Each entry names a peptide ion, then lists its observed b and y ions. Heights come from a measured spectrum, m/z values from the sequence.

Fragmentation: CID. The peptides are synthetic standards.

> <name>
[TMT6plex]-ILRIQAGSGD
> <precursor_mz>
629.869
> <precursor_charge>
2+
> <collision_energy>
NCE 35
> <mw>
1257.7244
191.066=3 y2
278.098=5 y3
335.120=3 y4
343.254=26 b1
406.157=12 y5
427.295=42 b5 2+
456.338=20 b2
462.813=19 b6 2+
491.324=25 b7 2+
534.215=6 y6
534.840=62 b8 2+
563.351=100 b9 2+
612.439=50 b3
647.299=4 y7
725.523=10 b4
803.401=15 y8
853.582=17 b5
916.485=53 y9
924.619=8 b6
981.641=9 b7
1068.673=4 b8
END

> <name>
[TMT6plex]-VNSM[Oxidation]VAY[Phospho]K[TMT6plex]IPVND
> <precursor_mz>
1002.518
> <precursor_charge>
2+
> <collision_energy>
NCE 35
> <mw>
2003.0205
329.239=4 b1
443.282=4 b2
444.209=14 y4
457.779=3 y6 2+
530.314=4 b3
557.293=3 y5
614.812=1 y8 2+
677.349=4 b4
724.375=13 b8 2+
776.417=7 b5
781.380=100 y11 2+
829.443=6 b10 2+
838.402=4 y12 2+
847.455=15 b6
878.977=31 b11 2+
914.551=8 y6
935.999=34 b12 2+
1090.484=4 b7
1157.581=4 y7
1228.618=6 y8
1327.686=5 y9
1447.742=4 b8
1474.721=2 y10
1560.826=16 b9
1561.753=5 y11
1675.796=2 y12
1756.947=3 b11
END

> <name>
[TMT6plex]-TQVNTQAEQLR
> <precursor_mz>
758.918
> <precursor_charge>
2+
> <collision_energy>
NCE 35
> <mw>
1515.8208
288.203=5 y2
308.674=2 y5 2+
331.218=31 b1
416.262=50 y3
459.276=69 b2
529.783=2 y9 2+
545.304=11 y4
558.345=50 b3
616.341=24 y5
672.388=60 b4
744.400=17 y6
773.435=21 b5
845.448=34 y7
901.494=64 b6
959.490=100 y8
972.531=44 b7
1058.559=61 y9
1101.574=76 b8
1186.617=53 y10
1229.632=34 b9
1342.716=30 b10
END

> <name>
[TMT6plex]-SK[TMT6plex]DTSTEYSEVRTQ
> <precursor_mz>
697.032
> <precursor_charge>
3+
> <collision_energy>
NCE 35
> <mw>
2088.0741
248.124=3 y2
317.202=1 b1
337.734=2 b2 2+
395.247=82 b3 2+
404.225=4 y3
445.771=8 b4 2+
489.287=9 b5 2+
503.294=57 y4
506.241=1 y8 2+
539.811=11 b6 2+
600.281=3 y10 2+
604.332=60 b7 2+
632.336=12 y5
674.460=4 b2
685.864=26 b8 2+
719.368=15 y6
729.380=24 b9 2+
789.487=4 b3
793.901=100 b10 2+
843.435=14 b11 2+
882.432=24 y7
886.947=5 y13 2+
890.535=1 b4
921.486=4 b12 2+
972.010=2 b13 2+
977.567=2 b5
1011.474=7 y8
1112.522=5 y9
1199.554=5 y10
1207.657=1 b7
1300.602=23 y11
1415.629=1 y12
END

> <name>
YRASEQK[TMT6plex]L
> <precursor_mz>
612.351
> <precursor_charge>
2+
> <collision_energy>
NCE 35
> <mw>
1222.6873
304.145=8 b5 2+
320.172=19 b2
373.734=11 y4 2+
391.209=7 b3
417.250=3 y5 2+
452.769=5 y6 2+
478.241=9 b4
489.360=34 y2
530.819=15 y7 2+
546.804=63 b7 2+
607.283=24 b5
617.418=22 y3
735.342=8 b6
746.461=22 y4
833.493=39 y5
904.530=100 y6
END

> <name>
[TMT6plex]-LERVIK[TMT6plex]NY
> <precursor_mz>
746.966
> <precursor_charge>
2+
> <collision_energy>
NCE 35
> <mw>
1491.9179
343.254=3 b1
472.297=8 b2
511.321=19 y6 2+
575.843=1 y7 2+
599.408=21 b6 2+
628.398=6 b3
653.382=9 y3
656.429=100 b7 2+
727.466=3 b4
766.466=5 y4
840.550=6 b5
865.534=8 y5
1021.636=6 y6
1150.678=2 y7
END

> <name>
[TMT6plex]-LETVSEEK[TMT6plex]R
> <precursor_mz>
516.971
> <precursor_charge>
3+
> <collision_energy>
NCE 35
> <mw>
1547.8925
175.119=23 y1
266.692=100 y2 2+
331.213=42 y3 2+
343.254=12 b1
395.735=6 y4 2+
439.251=17 y5 2+
472.297=52 b2
488.785=27 y6 2+
532.377=6 y2
539.309=44 y7 2+
573.345=23 b3
603.830=37 y8 2+
661.419=4 y3
672.413=17 b4
687.898=65 b8 2+
759.445=6 b5
877.494=12 y5
888.488=12 b6
1017.530=27 b7
END

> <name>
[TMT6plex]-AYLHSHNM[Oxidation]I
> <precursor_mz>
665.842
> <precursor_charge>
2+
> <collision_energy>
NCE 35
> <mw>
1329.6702
301.207=3 b1
393.180=9 y3
464.271=9 b2
469.756=9 b6 2+
526.777=56 b7 2+
530.239=16 y4
577.355=28 b3
600.295=100 b8 2+
617.271=31 y5
714.414=44 b4
754.330=6 y6
801.446=25 b5
938.505=22 b6
1052.547=3 b7
END

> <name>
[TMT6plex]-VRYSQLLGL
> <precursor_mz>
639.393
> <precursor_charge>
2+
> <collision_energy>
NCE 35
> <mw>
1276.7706
302.207=1 y3
329.239=2 b1
368.221=1 b4 2+
432.250=16 b5 2+
475.277=24 y8 2+
485.340=2 b2
488.793=59 b6 2+
545.335=100 b7 2+
573.845=60 b8 2+
630.382=17 y6
735.435=1 b4
863.494=7 b5
949.547=4 y8
976.578=19 b6
1089.662=7 b7
1146.683=2 b8
END

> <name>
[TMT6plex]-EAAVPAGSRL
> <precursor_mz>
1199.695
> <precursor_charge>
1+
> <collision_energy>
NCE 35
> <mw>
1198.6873
359.213=4 b1
430.250=12 b2
432.257=1 y4
501.287=38 b3
600.346=73 y6
697.408=2 b5
699.415=5 y7
768.445=6 b6
770.452=5 y8
825.467=3 b7
841.489=100 y9
912.499=4 b8
1068.600=33 b9
END

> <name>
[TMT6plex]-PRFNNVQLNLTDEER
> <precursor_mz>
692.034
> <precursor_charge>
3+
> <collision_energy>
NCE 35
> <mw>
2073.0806
304.162=25 y2
429.743=33 b5 2+
433.204=25 y3
479.277=25 b6 2+
543.306=100 b7 2+
548.231=8 y4
599.848=33 b8 2+
630.393=8 b3
649.279=42 y5
656.870=75 b9 2+
713.412=25 b10 2+
762.363=17 y6
763.936=17 b11 2+
821.449=75 b12 2+
858.478=17 b5
876.406=50 y7
885.970=50 b13 2+
950.492=33 b14 2+
957.547=17 b6
989.490=25 y8
1085.605=8 b7
1117.548=8 y9
END